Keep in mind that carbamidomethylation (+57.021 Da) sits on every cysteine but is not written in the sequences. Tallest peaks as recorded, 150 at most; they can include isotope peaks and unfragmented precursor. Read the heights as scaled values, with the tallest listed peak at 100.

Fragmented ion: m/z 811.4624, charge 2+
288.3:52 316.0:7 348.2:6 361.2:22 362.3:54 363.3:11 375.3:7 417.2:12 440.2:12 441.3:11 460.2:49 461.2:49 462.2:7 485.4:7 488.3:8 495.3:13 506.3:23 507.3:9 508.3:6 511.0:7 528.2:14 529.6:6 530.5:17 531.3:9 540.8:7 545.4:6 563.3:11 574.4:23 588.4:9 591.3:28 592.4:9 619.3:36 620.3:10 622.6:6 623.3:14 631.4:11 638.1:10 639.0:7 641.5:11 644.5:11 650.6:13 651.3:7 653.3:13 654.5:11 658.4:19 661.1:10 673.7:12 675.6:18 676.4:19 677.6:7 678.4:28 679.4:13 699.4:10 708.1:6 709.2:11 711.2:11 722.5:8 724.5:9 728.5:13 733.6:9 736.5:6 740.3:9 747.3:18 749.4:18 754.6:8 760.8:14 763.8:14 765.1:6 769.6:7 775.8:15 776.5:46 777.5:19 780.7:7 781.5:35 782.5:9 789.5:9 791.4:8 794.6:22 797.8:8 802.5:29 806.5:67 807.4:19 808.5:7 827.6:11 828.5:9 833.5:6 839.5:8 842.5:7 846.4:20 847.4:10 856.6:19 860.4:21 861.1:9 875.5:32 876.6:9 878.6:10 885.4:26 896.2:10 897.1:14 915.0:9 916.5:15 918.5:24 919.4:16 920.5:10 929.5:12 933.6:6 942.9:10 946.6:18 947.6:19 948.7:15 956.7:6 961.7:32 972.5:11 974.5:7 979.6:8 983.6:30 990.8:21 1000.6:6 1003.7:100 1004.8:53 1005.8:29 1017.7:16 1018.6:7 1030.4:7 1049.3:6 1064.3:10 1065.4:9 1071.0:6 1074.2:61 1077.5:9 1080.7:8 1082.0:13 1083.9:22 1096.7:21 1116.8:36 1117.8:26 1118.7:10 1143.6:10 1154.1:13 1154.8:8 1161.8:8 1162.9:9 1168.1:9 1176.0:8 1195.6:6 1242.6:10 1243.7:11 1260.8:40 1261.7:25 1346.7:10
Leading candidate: IYASAIGAVTTLVSQK
Assignment confidence: near certain
Not ruled out: nothing close
Modifications: none | Calculated monoisotopic mass: 1620.9087 Da | Error: +1.0 ppm | Matched intensity: 33% | Cleavages seen: 10 of 15 | Protein: DUF4235 domain-containing protein (H641_01156, U1GNI8) | Species: Cutibacterium granulosum
Marked peaks: 362.3: y3, 461.2: y4, 574.4: y5, 675.6: y6, 776.5: y7, 875.5: y8, 946.6: y9, 1003.7: y10, 1116.8: y11, 348.2: b3, 506.3: b5, 619.3: b6, 676.4: b7, 947.6: b10, 1260.8: b13, 417.2: b4-H2O, 488.3: b5-H2O, 658.4: b7-H2O or y6-NH3, 802.5: prec-H2O(2+), 363.3: y3 13C, 462.2: y4 13C, 507.3: b5 13C, 620.3: b6 13C, 677.6: b7 13C, 777.5: y7 13C, 876.6: y8 13C, 948.7: b10 13C, 1004.8: y10 13C, 1117.8: y11 13C, 1261.7: b13 13C

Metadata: Origin (species): Cutibacterium granulosum DSM 20700. Protease for the digest: trypsin. Fragment spectra were generated by CID and measured on Orbitrap Fusion Lumos. Fragments were measured at unit resolution, so match them within 0.5 m/z.